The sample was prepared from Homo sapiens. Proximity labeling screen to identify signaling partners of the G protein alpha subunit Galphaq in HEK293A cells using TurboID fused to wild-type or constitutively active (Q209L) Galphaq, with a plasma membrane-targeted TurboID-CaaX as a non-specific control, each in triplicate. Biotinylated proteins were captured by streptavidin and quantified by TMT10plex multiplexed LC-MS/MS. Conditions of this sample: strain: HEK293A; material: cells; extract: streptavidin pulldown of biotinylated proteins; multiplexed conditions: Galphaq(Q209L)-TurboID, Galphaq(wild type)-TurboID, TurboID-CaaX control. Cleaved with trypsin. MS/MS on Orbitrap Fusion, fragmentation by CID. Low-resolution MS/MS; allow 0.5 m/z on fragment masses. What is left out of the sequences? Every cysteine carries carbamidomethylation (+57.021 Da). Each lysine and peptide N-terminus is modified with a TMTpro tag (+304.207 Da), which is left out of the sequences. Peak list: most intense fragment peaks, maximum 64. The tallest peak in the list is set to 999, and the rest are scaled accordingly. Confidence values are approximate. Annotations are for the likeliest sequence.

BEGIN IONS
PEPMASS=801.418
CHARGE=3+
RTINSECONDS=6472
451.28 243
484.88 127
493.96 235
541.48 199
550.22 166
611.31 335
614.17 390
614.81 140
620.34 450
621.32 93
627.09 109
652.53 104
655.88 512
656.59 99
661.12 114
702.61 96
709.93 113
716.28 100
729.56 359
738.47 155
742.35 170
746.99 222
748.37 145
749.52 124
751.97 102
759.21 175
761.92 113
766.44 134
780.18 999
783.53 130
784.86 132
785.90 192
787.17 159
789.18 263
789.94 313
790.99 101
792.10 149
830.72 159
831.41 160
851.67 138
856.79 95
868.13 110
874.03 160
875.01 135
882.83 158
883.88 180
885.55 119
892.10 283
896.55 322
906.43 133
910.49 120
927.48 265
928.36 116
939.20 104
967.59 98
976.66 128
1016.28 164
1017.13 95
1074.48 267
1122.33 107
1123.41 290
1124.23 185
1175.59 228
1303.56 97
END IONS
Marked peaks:
- 451.28: y1 +K
- 611.31: y2 +C
- 742.35: y3 +M
- 927.48: y5 +QG
- 1074.48: y6 +F
- 1175.59: y7 +T
- 1303.56: y8 +Q
- 652.53: y8^2
- 892.10: y12^2
- 620.34: b3 +ISD
- 748.37: b4 +Q
- 493.96: b6^2 +HT
- 550.22: b7^2 +L
- 614.17: b8^2 +Q
- 738.47: b10^2 +TF
- 831.41: b12^2 +QG
- 896.55: b13^2 +M
- 976.66: b14^2 +C
- 655.88: b9-H2O^2
- 729.56: b10-H2O^2
- 967.59: b14-H2O^2
- 621.32: b3+i
- 928.36: y5+i
Assignment: ISDQHTLQTFQGMCK
Estimated probability: 99%
PTMs: only the fixed ones
Calculated mass: 2401.2379 Da
Cleavages seen: 10 of 14
From protein: Fanconi anemia group J protein (BRIP1, Q9BX63)
Residues: 319-333
Precursor neutral mass: 2401.232 Da